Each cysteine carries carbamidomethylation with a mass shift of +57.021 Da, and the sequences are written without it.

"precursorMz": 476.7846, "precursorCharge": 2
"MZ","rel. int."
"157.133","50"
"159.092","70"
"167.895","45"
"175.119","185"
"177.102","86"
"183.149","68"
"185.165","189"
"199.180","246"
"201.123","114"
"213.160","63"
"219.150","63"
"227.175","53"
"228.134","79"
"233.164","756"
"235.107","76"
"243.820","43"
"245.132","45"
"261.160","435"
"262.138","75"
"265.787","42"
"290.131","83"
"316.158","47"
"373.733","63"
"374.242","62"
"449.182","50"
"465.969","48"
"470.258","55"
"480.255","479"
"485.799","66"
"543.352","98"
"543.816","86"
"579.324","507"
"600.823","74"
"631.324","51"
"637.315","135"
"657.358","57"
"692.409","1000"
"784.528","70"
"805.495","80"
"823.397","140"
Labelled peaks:
* 175.119 = y1
* 480.255 = y4
* 579.324 = y5
* 692.409 = y6
* 805.495 = y7
* 261.160 = b2
* 374.242 = b3
* 316.158 = y3-NH3
* 233.164 = a2
* 185.165 = internal-LV-CO
* 199.180 = internal-LL-CO
* 213.160 = internal-LV
* 227.175 = internal-LL
Candidate: FLLVFTGR
P(correct): 99%
Modified residues: none
Formula: C47H73N11O10
Theoretical neutral mass: 951.5542 Da
Precursor mass error: +0.5 ppm
Species: Aquifex aeolicus
Residues whose order the peaks leave open: F5-G7

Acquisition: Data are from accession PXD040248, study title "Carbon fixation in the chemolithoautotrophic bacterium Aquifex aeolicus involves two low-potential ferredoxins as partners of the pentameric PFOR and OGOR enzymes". Source species: Aquifex aeolicus. Conditions of this sample: strain: VF5; material: cells; medium: SME mineral medium with thiosulfate under H2/CO2; time: late exponential phase; extract: total protein extract (5% SDS), S-Trap digestion. Digestion was done with trypsin. Fragmentation: HCD; instrument: Q Exactive.